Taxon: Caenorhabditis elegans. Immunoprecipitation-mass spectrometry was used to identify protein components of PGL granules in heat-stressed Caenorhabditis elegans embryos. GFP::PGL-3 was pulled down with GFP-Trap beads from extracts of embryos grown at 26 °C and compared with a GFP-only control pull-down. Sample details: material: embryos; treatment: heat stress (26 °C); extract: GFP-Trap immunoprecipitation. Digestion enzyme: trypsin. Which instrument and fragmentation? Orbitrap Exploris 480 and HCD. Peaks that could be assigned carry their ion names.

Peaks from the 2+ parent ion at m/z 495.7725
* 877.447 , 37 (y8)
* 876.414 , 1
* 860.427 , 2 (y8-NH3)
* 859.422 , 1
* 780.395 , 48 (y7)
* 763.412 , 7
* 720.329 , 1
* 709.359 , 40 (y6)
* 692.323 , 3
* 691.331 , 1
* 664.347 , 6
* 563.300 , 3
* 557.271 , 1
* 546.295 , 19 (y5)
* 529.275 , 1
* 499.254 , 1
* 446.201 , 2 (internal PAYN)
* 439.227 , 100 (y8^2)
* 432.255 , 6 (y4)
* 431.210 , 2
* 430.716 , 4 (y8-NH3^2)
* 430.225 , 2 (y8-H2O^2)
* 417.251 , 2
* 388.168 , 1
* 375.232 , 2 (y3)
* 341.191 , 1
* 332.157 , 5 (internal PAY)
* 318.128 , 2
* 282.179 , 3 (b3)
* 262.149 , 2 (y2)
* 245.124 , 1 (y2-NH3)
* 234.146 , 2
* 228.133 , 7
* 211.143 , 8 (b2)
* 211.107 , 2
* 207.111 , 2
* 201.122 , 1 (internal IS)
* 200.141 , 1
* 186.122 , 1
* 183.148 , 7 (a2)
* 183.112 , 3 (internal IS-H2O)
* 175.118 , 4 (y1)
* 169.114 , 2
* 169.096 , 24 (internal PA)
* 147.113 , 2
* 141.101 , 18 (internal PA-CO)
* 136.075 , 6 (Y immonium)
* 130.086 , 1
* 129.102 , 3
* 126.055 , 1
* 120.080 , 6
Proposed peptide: IPAYNGISR
ID confidence: confident
Chemical formula: C44H71N13O13
Calculated mass: 989.5294 Da
Explained intensity: 84%
Bond coverage: 8 of 8
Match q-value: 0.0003
Protein: Large ribosomal subunit protein mL43 (mrpl-34, O02220)
Protein's organism: Caenorhabditis elegans